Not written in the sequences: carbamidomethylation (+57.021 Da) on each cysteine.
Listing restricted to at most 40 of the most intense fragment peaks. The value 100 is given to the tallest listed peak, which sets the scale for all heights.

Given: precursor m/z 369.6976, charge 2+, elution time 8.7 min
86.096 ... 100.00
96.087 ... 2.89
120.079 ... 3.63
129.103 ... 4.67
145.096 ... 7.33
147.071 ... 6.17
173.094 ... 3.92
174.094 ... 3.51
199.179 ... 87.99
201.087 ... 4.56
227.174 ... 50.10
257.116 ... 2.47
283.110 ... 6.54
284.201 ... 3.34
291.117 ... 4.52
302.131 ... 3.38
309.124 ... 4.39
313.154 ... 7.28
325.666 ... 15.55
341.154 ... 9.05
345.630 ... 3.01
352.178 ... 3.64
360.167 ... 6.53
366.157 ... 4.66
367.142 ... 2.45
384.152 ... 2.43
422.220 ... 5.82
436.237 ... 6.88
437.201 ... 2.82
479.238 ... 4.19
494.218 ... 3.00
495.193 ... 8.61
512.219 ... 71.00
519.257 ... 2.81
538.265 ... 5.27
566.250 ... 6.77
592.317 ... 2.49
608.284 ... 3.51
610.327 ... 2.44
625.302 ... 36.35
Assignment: LLGNHGQ
Conf.: very likely
PTMs: none
Elemental formula: C31H51N11O10
Monoisotopic mass: 737.3820 Da
Mass error: -1.9 ppm
Bond coverage: 4 of 6
Source protein: Ubiquilin-1 (L484_006581, W9S8S6)
Protein positions: 547-553
Order not fixed by the main ion series: G3-N4, H5-G6
Interpreted peaks: y3 341.154; y5 512.219; y6 625.302; y6^2 313.154; b2 227.174; b6 592.317; y5-17 495.193; a2 199.179; immonium L/I 86.096

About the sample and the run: The sample is from Morus alba. The sample: material: suspension culture cells; extract: total protein, phenol extraction, tryptic digest. The digesting enzyme was trypsin. Note that the data were acquired on 6550 iFunnel Q-TOF LC/MS with CID fragmentation.